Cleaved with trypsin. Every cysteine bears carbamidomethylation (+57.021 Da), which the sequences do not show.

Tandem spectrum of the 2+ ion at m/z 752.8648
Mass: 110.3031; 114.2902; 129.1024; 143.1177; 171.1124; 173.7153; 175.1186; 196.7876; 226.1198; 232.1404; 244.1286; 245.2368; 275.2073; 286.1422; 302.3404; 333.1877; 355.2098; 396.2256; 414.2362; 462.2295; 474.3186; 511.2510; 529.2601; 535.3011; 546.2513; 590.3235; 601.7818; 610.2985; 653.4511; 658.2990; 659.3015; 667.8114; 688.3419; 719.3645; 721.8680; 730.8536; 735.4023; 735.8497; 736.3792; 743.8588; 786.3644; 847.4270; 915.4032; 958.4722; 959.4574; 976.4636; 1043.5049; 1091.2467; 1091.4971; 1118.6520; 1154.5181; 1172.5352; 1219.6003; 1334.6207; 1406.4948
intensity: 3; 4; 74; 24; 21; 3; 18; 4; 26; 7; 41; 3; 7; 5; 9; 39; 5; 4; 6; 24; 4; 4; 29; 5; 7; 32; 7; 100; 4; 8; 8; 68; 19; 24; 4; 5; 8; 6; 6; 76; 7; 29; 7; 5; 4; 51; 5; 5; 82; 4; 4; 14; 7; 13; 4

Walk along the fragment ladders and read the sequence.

Precursor: m/z 752.8648; charge: 2+; neutral mass: 1503.715 Da.

y series, C-terminal residue first, counted from water plus a proton (19.018):
y1 175.1186: +156.1008 = R
y2 232.1404: +57.0218 = G
y3 333.1877: +101.0473 = T
y4 462.2295: +129.0418 = E
y5 590.3235: +128.0940 = K
y6 719.3645: +129.0410 = E
y7 847.4270: +128.0625 = Q
y8 976.4636: +129.0366 = E
y9 1091.4971: +115.0335 = D
y10 1219.6003: +128.1032 = K
y11 1334.6207: +115.0204 = D
Delta mass, final y ion to intact peptide (MH+): 170.10 = possibly A + V, or G + L/I (order not shown)

From the N-terminus, the b series, with one proton (1.007) as its origin:
b2 171.1124: +170.1051 = possibly A + V, or G + L/I (order not shown)
b3 286.1422: +115.0298 = D
b4 414.2362: +128.0940 = K
b5 529.2601: +115.0239 = D
b6 658.2990: +129.0389 = E
b7 786.3644: +128.0654 = Q
b8 915.4032: +129.0388 = E
b9 1043.5049: +128.1017 = K
b10 1172.5352: +129.0303 = E
Subtracting water and the last b ion from MH+: 314.18 = possibly K + W (order not shown)

Partial sequence: (170.1051 Da)DKDEQEKETGR.

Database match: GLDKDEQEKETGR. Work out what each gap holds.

- GL: calculated 170.106, observed 170.1051
Peptide mass: 1503.717 Da (calculated).

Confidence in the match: 0.99
Peak assignments:
610.2985: y10^2+
1091.4971: y9
743.8588: p-H2O^2+
667.8114: y11^2+
976.4636: y8
244.1286: internal DK
333.1877: y3
590.3235: y5
529.2601: b5
847.4270: y7
462.2295: y4
719.3645: y6
143.1177: a2
171.1124: b2
175.1186: y1
1172.5352: b10
1334.6207: y11
659.3015: y11-NH3^2+
658.2990: b6
1219.6003: y10
601.7818: y10-NH3^2+
232.1404: y2
915.4032: b8
786.3644: b7
546.2513: y9^2+
414.2362: b4
286.1422: b3
1043.5049: b9
396.2256: b4-H2O
1154.5181: b10-H2O
511.2510: b5-H2O